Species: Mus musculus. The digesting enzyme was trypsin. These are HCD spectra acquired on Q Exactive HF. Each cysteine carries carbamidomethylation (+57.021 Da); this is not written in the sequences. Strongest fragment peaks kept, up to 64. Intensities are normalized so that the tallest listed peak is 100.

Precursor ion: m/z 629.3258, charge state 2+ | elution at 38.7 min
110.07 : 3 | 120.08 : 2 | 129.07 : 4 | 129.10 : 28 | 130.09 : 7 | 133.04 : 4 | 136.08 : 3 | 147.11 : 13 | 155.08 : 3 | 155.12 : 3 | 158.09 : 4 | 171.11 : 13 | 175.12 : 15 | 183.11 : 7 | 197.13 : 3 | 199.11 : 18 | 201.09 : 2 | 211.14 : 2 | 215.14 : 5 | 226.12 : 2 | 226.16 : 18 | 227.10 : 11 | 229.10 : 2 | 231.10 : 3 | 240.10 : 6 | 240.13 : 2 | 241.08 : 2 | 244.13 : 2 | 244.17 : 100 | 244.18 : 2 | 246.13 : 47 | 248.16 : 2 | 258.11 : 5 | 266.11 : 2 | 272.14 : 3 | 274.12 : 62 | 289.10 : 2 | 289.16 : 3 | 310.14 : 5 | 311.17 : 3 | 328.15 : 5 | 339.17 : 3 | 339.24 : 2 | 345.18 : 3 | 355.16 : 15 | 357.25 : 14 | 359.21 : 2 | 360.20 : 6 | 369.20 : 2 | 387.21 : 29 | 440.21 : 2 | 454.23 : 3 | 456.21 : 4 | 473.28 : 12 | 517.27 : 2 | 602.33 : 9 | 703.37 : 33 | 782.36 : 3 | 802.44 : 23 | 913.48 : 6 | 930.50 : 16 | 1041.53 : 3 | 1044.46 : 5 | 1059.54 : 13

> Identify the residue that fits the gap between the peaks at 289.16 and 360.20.
gap=71.04; residue=alanine (A); residue mass=71.04

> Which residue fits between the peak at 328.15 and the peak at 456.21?
The distance between the peaks is 128.06, which fits the residue mass of glutamine (Q), 128.06.

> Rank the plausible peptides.
TPEQVTEIANR - 99%

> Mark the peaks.
y1-NH3 = 158.09; a2 = 171.11; y1 = 175.12; b2 = 199.11; y2-NH3 = 272.14; y2 = 289.16; b3-H2O = 310.14; b3 = 328.15; internal-PEQ = 355.16; y3 = 360.20; internal-PEQV = 454.23; b4 = 456.21; y4 = 473.28; y5 = 602.33; y6 = 703.37; y7 = 802.44; y8-NH3 = 913.48; y8 = 930.50; y9-H2O = 1041.53; y9 = 1059.54

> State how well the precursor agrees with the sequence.
The calculated m/z equals 629.3253; accordingly, the error equals +0.8 ppm.